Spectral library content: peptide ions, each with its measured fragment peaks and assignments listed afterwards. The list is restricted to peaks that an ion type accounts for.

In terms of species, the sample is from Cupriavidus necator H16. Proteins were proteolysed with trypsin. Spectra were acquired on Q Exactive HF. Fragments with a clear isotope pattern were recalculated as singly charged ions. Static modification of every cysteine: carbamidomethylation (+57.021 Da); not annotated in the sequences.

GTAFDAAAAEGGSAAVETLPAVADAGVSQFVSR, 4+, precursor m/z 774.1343
102.056 [19.4] imm. E, 120.081 [29.8] imm. F, 131.082 [12.5] a2, 141.066 [30.2] b2-H2O, 141.102 [32.5] int. PA-CO
143.118 [11.4] int. AV-CO, 159.077 [16.8] b2, 169.098 [86.8] int. PA, 171.113 [19.9] int. AV, 175.120 [16.0] y1
187.072 [15.5] int. DA, 212.104 [34.3] b3-H2O, 216.099 [11.9] int. SQ, 229.119 [13.3] int. VE, 230.116 [11.2] b3
262.151 [27.9] y2, 268.166 [34.8] int. PAV, 334.140 [11.7] int. AFD, 339.202 [19.7] int. PAVA, 361.222 [13.0] y3
454.227 [22.4] int. PAVAD, 492.206 [12.3] b5, 508.288 [19.1] y4, 563.246 [11.8] b6, 636.348 [11.4] y5
723.378 [100.0] y6, 776.361 [13.1] b9, 822.443 [19.0] y7, 879.471 [60.9] y8, 950.505 [33.8] y9
1065.527 [15.6] y10, 1136.557 [38.5] y11, 1235.651 [11.9] y12, 1403.736 [17.0] y14
Probability correct: 99%

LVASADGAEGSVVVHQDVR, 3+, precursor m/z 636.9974
101.071 [6.2] imm. Q, 102.055 [5.1] imm. E, 110.072 [5.7] imm. H, 129.066 [5.3] int. GA, 131.081 [13.8] int. AS-CO
141.066 [6.6] int. AS-H2O, 158.093 [4.8] y1-NH3, 159.076 [20.4] int. AS, 171.113 [4.8] int. VA, 175.118 [10.6] y1
185.165 [100.0] a2, 213.160 [50.3] b2, 244.093 [8.6] int. QD, 274.103 [6.2] int. SAD, 274.187 [57.9] y2
284.196 [4.1] b3, 389.212 [3.8] y3, 654.333 [16.0] y5, 753.400 [16.0] y6, 852.463 [11.9] y7
1095.582 [19.4] y10, 1224.628 [8.5] y11
Probability correct: 99%

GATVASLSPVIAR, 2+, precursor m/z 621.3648
101.072 [29.0] a2, 129.067 [10.5] b2, 173.129 [47.6] int. TV-CO, 175.119 [37.5] y1, 185.093 [13.9] int. SP
201.123 [17.4] int. TV, 212.103 [100.0] b3-H2O, 230.114 [49.6] b3, 301.189 [12.5] a4, 311.171 [26.9] b4-H2O
329.179 [14.2] b4, 382.207 [15.8] b5-H2O, 555.361 [37.5] y5, 642.393 [56.0] y6, 755.482 [14.5] y7
842.508 [68.9] y8, 913.543 [97.9] y9
Probability correct: 99%

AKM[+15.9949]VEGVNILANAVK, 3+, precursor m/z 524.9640
102.055 [11.6] imm. E, 129.102 [100.0] y1-H2O, 130.086 [24.4] y1-NH3, 147.113 [51.9] y1, 157.097 [10.8] int. GV
158.093 [13.3] int. AN-CO, 183.113 [17.9] b2-NH3, 185.128 [9.7] int. LA, 186.088 [43.8] int. AN, 200.139 [55.9] b2
228.134 [15.6] int. NI, 246.181 [25.2] y2, 257.124 [69.1] int. ANA, 299.171 [24.5] int. LAN, 317.218 [18.0] y3
370.207 [38.4] int. LANA, 431.258 [19.2] y4, 502.299 [93.7] y5, 568.307 [8.7] b6-CH4SO, 615.383 [75.3] y6
632.307 [24.2] b6, 728.456 [13.5] y7, 731.375 [11.4] b7, 845.414 [32.6] b8
Probability correct: 99%